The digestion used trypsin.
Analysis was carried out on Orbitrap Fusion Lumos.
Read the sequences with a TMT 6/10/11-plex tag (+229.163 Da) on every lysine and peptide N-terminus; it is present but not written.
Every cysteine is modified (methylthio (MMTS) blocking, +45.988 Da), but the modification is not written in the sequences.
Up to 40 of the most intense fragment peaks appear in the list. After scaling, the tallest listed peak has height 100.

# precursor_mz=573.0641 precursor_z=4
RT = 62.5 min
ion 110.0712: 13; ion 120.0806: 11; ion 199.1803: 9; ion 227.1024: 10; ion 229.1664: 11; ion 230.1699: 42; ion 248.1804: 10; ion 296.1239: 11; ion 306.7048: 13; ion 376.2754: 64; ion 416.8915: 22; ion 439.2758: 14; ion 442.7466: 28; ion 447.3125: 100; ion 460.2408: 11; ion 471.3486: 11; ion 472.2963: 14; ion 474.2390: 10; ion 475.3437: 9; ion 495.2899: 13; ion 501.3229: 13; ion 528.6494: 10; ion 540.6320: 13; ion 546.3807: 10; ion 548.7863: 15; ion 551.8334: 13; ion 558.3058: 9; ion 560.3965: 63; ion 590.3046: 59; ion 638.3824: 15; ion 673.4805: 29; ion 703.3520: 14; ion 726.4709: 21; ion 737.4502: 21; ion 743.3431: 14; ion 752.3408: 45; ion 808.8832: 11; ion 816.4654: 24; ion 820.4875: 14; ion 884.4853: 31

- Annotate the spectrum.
  110.0712 H immonium, 227.1024 int. PE, 230.1699 whole tag, 376.2754 y1, 442.7466 b6^2, 447.3125 y2, 501.3229 b3, 548.7863 b8^2, 560.3965 y3, 590.3046 b9-H3PO4^2, 638.3824 b4, 673.4805 y4, 703.3520 b11-H3PO4^2, 737.4502 b5, 752.3408 b11^2, 808.8832 b12^2, 820.4875 b6-CH4SO, 884.4853 b6

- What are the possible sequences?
    ASIHVM(ox)PDT(ph)PEILLAK (prob. 99%)